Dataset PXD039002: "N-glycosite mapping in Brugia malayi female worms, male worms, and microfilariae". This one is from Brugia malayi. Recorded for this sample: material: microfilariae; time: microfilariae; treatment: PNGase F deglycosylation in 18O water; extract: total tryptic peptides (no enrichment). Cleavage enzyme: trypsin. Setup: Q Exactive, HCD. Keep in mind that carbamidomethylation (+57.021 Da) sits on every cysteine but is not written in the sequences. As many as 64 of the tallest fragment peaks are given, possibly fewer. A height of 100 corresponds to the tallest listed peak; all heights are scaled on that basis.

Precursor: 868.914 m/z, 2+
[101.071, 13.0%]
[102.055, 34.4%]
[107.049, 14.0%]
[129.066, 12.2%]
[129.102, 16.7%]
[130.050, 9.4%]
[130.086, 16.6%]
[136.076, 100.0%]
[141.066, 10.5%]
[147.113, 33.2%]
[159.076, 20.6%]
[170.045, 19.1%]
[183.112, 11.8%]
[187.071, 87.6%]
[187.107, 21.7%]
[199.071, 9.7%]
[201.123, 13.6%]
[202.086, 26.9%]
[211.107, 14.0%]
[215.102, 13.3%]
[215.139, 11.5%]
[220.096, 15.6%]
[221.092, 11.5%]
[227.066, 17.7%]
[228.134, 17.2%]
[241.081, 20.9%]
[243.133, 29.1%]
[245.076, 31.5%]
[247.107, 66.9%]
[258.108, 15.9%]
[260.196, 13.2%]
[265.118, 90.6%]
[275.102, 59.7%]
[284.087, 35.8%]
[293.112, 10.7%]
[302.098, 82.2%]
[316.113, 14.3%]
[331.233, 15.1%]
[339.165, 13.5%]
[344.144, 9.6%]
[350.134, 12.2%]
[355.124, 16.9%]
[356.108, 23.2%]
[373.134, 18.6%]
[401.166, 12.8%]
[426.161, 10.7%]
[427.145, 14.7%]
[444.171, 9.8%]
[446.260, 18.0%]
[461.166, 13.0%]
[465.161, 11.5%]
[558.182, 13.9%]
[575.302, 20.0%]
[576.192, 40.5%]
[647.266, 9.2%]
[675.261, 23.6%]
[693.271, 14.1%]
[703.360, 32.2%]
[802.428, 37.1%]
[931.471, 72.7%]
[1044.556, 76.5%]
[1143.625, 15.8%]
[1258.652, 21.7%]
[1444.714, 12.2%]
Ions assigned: 101.071 imm Q, 102.055 a1, 129.102 y1-H2O, 130.086 y1-NH3, 136.076 imm Y, 147.113 y1, 159.076 int GE-CO, 187.071 int GE, 187.107 int DV-CO, 215.102 int DV, 215.139 int IE-CO, 221.092 int YG, 227.066 int ED-H2O, 228.134 int VQ, 243.133 int IE, 245.076 int ED, 258.108 int QE, 260.196 y2, 265.118 a2, 275.102 b2-H2O, 284.087 int GED-H2O, 293.112 b2, 302.098 int GED, 316.113 int EDA, 331.233 y3, 344.144 int EDV, 350.134 b3, 355.124 int QED-H2O, 373.134 int QED, 401.166 int GEDV, 444.171 int QEDA, 446.260 y4, 461.166 b4-H2O, 465.161 int YGED, 575.302 y5, 576.192 b5-H2O, 675.261 b6-H2O, 693.271 b6, 703.360 y6, 802.428 y7, 931.471 y8, 1044.556 y9, 1143.625 y10, 1258.652 y11, 1444.714 y13
Candidates, best first:
1. EYGEDVIEVQEDAIK: 0.99
PTMs: none | Calculated monoisotopic mass: 1735.8152 Da | Matched intensity: 80% | Backbone bonds with an ion: 13 of 14 | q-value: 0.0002 | Species: Brugia malayi | Observed mass: 1735.813 Da